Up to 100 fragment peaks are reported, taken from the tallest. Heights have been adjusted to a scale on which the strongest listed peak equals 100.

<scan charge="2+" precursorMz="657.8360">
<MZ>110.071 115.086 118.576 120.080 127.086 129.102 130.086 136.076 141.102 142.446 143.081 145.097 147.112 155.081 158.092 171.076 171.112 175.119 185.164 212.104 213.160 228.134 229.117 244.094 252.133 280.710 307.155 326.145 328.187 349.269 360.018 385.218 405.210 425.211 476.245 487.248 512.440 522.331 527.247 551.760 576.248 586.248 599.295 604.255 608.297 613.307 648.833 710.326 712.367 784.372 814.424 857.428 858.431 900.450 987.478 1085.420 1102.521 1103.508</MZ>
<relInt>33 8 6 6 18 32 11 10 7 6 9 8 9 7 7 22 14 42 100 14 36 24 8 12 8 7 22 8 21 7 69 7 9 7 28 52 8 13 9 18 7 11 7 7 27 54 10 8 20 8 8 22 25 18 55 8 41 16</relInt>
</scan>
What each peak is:
m/z 175.119: y1 +R
m/z 405.210: y3 +TE
m/z 476.245: y4 +A
m/z 613.307: y5 +H
m/z 712.367: y6 +V
m/z 900.450: y8 +ST
m/z 987.478: y9 +S
m/z 1102.521: y10 +D
m/z 551.760: y10++
m/z 608.297: y11++ +L
m/z 213.160: b2 +VL
m/z 328.187: b3 +D
m/z 158.092: y1-NH3
m/z 599.295: y11-H2O++
m/z 185.164: a2
m/z 648.833: precursor-H2O++
m/z 229.117: internal LD
m/z 110.071: Imm-H
Call: VLDSSTVHATER (99%)
Modified residues: none
Molecular formula: C54H91N17O21
Theoretical neutral mass: 1313.6575 Da
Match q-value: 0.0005
Protein match: Coatomer subunit gamma (DASC09_059120, A0AAV5QUP4)
Location: 127-138
Residues the ladder does not order: S5-T6, T10-E11

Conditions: The sample material stems from Saccharomycopsis capsularis. Recorded for this sample: strain: Y-17639; genotype: wild type; material: cells; medium: YM agar; time: 24 days; condition: sporulation. Proteolytic enzyme: trypsin. Spectrometer: Q Exactive. Fragment peaks have been charge-reduced to 1+ wherever their charge could be determined.